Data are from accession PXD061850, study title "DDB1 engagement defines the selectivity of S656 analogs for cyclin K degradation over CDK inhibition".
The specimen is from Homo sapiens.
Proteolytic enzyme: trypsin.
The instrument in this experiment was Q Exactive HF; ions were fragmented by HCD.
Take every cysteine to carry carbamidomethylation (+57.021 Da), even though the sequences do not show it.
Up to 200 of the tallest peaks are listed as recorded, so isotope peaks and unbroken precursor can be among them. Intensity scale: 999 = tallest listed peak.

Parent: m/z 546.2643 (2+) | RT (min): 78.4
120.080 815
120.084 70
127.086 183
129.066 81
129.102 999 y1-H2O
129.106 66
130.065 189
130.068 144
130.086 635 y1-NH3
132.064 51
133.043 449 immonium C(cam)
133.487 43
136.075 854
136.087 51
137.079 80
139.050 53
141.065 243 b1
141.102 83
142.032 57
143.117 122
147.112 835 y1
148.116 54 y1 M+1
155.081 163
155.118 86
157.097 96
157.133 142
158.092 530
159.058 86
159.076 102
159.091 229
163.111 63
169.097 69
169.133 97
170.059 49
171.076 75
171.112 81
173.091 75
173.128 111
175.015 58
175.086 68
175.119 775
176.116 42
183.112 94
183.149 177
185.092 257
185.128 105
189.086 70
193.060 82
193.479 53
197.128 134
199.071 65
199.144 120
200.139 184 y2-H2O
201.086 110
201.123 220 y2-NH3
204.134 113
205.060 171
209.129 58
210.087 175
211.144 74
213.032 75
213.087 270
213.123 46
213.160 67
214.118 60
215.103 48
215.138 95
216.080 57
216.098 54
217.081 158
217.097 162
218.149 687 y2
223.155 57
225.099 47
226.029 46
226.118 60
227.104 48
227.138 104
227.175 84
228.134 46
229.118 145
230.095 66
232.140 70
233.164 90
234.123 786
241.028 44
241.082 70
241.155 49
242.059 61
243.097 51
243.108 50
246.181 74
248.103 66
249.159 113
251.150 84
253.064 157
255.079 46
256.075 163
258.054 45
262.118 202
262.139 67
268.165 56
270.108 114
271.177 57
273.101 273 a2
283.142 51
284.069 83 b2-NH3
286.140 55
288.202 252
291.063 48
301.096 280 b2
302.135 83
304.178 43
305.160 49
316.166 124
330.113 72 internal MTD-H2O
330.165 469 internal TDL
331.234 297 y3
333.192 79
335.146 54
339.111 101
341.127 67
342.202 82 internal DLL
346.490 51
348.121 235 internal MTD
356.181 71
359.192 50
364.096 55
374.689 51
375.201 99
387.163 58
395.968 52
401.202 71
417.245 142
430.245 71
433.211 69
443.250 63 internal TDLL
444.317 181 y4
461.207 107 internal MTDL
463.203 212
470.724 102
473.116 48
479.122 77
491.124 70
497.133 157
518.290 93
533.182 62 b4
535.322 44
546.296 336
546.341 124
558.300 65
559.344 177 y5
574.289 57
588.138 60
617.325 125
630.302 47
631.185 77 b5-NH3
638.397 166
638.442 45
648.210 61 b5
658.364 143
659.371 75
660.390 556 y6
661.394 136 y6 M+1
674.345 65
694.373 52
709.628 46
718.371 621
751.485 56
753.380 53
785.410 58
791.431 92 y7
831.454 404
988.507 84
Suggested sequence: [Delta:H(2)C(2)]-NCMTDLLAK
Confidence: 0.90
Modified residues: an acetaldehyde adduct on the N-terminus
Monoisotopic mass: 1090.5151 Da
Bond coverage: 8 of 8
From protein: Receptor expression-enhancing protein 5 (REEP5, Q00765)
Position in protein: 17-25
Taxon: Homo sapiens
Observed mass: 1090.514 Da
Residues the ladder does not order: none